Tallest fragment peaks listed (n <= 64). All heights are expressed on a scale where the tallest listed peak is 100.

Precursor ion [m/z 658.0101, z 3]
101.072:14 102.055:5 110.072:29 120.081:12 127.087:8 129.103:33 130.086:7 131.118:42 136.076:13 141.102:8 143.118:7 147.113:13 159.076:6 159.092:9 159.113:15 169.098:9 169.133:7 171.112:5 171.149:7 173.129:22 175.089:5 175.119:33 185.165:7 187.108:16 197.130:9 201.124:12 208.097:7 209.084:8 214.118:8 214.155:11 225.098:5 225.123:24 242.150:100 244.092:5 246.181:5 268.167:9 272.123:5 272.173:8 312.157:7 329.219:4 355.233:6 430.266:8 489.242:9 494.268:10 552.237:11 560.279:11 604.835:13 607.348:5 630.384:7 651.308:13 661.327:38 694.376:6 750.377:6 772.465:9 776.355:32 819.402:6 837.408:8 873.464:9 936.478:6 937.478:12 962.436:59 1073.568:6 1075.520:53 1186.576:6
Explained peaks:
147.113  y(1)
246.181  y(2)
494.268  y(4)
607.348  y(5)
694.376  y(6)
187.108  b(2)
837.408  b(8)
936.478  b(9)
129.103  y(1)-H2O
130.086  y(1)-NH3
329.219  y(3)-CH4SO
430.266  y(4)-CH4SO
630.384  y(6)-CH4SO
873.464  y(9)-CH4SO
169.098  b(2)-H2O
268.167  b(3)-H2O
819.402  b(8)-H2O
159.113  a(2)
102.055  imm(E)
110.072  imm(H)
Rank 1: VSVPTHSEVVGDASLTM[Oxidation]VK
Match confidence: secure
Intensity explained: 23% | Cleavages seen: 8 of 18 | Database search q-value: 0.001

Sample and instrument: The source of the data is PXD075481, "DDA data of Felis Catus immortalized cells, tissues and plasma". Sample species: Felis catus. Protease for the digest: trypsin. The fragmentation method was HCD, and the measurements were made on Q Exactive HF.